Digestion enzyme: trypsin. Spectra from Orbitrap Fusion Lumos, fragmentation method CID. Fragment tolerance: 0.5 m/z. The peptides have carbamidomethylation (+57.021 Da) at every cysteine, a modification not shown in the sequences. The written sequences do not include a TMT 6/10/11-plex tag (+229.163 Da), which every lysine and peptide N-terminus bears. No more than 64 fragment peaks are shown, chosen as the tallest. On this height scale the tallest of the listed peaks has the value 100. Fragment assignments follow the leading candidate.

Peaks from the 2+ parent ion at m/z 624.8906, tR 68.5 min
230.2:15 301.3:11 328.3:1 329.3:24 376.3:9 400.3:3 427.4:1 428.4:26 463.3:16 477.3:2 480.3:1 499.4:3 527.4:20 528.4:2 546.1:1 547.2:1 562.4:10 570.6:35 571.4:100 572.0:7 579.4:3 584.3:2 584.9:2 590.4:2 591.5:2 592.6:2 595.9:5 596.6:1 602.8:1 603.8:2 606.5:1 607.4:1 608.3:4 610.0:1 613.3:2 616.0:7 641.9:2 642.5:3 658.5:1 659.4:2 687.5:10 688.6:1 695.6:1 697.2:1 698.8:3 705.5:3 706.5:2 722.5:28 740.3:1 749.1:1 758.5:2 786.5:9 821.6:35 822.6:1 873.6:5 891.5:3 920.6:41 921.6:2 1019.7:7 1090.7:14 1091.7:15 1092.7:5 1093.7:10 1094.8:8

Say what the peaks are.
y6 = 920.6, y5 = 821.6, y4 = 722.5, b2 = 428.4, b1 = 329.3, b3 = 527.4, y2 = 463.3, a1 = 301.3, b4 = 687.5, y3 = 562.4, b5 = 786.5, y1 = 376.3, p-18^2 = 616.0, b6 = 873.6, a2 = 400.3, y4-17 = 705.5, a3 = 499.4, a4 = 659.4, y6 isotope = 921.6, y4-17 isotope = 706.5, b3 isotope = 528.4, y5 isotope = 822.6, b4 isotope = 688.6

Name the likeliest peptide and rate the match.
VVVCVSK
ID confidence: firm
Lower-ranked matches: nothing close

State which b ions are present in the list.
b1, b2, b3, b4, b5 and b6.

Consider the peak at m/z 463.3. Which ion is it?
The identity of the m/z 463.3 peak is y2: the last 2 residues (SK), charge 1+.